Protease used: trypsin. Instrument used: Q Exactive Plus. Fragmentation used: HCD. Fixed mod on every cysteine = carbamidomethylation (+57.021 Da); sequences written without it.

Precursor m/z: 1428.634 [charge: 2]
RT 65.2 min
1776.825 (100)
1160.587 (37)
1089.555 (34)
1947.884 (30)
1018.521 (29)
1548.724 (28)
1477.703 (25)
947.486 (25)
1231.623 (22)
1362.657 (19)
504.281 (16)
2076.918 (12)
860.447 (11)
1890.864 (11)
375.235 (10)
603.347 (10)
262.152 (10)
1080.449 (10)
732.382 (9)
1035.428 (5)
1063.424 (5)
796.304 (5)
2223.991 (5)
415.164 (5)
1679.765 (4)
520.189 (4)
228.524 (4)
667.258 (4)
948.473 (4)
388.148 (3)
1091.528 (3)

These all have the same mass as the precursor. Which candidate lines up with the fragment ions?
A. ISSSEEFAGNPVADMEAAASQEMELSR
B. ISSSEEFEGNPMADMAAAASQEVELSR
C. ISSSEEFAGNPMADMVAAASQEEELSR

It is B, ISSSEEFEGNPMADMAAAASQEVELSR. Matched ions (b and y): 5 for A, 21 for B and 5 for C.

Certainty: very high
Fragment matches: 262.152 -> y2 | 375.235 -> y3 | 415.164 -> internal PMAD | 504.281 -> y4 | 603.347 -> y5 | 732.382 -> y6 | 860.447 -> y7 | 947.486 -> y8 | 1018.521 -> y9 | 1063.424 -> b10-NH3 | 1080.449 -> b10 | 1089.555 -> y10 | 1160.587 -> y11 | 1231.623 -> y12 | 1362.657 -> y13 | 1477.703 -> y14 | 1548.724 -> y15 | 1679.765 -> y16 | 1776.825 -> y17 | 1890.864 -> y18 | 1947.884 -> y19 | 2076.918 -> y20 | 2223.991 -> y21